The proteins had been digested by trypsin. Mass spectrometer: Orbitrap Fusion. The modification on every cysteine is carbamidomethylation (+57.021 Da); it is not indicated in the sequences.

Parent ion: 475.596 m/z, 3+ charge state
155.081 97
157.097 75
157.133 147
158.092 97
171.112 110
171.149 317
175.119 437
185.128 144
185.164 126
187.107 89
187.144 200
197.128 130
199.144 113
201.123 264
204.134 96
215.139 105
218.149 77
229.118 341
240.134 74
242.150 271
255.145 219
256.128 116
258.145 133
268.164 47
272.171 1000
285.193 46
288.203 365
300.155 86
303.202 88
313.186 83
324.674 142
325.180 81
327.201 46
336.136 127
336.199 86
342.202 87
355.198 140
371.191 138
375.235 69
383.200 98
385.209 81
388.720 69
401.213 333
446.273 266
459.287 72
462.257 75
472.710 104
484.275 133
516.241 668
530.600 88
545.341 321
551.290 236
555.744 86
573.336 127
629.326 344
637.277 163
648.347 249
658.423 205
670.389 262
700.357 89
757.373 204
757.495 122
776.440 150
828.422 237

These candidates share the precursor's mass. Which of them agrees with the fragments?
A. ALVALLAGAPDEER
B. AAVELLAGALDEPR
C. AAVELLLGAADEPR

Candidate B, AAVELLAGALDEPR.

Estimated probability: 99%
Marked peaks:
mz,ion
175.119,y1
272.171,y2
401.213,y3
516.241,y4
629.326,y5
700.357,y6
828.422,y8
242.150,b3
371.191,b4
484.275,b5
158.092,y1-NH3
255.145,y2-NH3
383.200,y3-H2O
300.155,int(AVE)
313.186,int(LAGA)
342.202,int(VEL)